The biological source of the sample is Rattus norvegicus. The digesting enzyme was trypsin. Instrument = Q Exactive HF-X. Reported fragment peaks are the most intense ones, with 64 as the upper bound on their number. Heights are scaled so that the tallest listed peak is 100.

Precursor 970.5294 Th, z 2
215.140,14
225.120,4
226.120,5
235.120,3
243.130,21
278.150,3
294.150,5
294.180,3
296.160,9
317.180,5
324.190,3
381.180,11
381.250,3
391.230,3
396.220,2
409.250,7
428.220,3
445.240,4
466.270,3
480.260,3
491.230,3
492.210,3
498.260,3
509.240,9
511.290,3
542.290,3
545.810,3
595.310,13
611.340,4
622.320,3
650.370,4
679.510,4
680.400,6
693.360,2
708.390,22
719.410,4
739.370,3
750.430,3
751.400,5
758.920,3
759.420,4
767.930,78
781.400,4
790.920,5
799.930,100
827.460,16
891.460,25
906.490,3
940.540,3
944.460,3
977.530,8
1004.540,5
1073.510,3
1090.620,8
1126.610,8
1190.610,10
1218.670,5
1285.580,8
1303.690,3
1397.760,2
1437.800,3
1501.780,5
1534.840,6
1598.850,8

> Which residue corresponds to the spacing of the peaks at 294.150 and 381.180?
The peaks are 87.030 apart, matching serine (S) with residue mass 87.032.

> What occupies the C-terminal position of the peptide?
K (lysine).

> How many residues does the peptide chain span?
It has 18 residues.

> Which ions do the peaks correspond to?
294.15: y2+, 381.18: y3+, 509.24: y4+, 622.32: y5+, 693.36: y6+, 891.46: y8+, 1004.54: y9+, 1190.61: y11+, 1303.69: y12+, 1501.78: y14+, 751.40: y14++, 1598.85: y15+, 799.93: y15++, 243.13: b2+, 750.43: b7+, 317.18: y3-CH4SO+, 445.24: y4-CH4SO+, 491.23: y4-H2O+, 492.21: y4-NH3+, 827.46: y8-CH4SO+, 940.54: y9-CH4SO+, 1126.61: y11-CH4SO+, 1437.80: y14-CH4SO+, 1534.84: y15-CH4SO+, 767.93: y15-CH4SO++, 790.92: y15-H2O++, 225.12: b2-H2O+, 324.19: b3-H2O+, 215.14: a2+, 278.15: internal PPT-H2O, 294.18: internal VPP, 296.16: internal PPT, 511.29: internal PTAIQ, 595.31: internal PPTLGE, 611.34: internal PTLGEI

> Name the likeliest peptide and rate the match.
ELVPPTLGEIPTAIQSM[Oxidation]K, very strong

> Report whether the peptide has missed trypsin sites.
It has none.

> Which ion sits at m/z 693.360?
That's y6+ at m/z 693.360, in other words the last 6 residues (AIQSMK), charge 1+.

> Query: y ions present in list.
y2, y3, y4, y5, y6, y8, y9, y11, y12, y14 and y15.